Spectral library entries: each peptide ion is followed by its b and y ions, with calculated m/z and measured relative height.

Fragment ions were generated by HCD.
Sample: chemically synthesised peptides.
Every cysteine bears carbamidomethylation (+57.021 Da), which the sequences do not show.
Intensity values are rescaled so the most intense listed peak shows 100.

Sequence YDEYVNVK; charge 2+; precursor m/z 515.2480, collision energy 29
BEGIN PEAKS
147.113   34% "y1"
246.181   96% "y2"
279.098   70% "b2"
360.224   19% "y3"
408.140   47% "b3"
433.716   2% "y7 2+"
459.293   20% "y4"
571.203   3% "b4"
622.356   42% "y5"
751.398   21% "y6"
866.425   100% "y7"
END PEAKS

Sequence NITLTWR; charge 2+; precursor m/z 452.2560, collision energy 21
BEGIN PEAKS
175.119   1% "y1"
228.134   27% "b2"
329.182   4% "b3"
338.692   1% "y5 2+"
361.198   2% "y2"
395.235   2% "y6 2+"
462.246   9% "y3"
575.330   14% "y4"
676.378   100% "y5"
END PEAKS

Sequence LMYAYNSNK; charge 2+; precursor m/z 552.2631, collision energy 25
BEGIN PEAKS
147.113   5% "y1"
245.132   28% "b2"
348.188   4% "y3"
408.195   5% "b3"
430.201   10% "y7 2+"
462.231   3% "y4"
479.232   1% "b4"
495.721   4% "y8 2+"
625.294   19% "y5"
696.331   28% "y6"
859.394   100% "y7"
990.435   14% "y8"
END PEAKS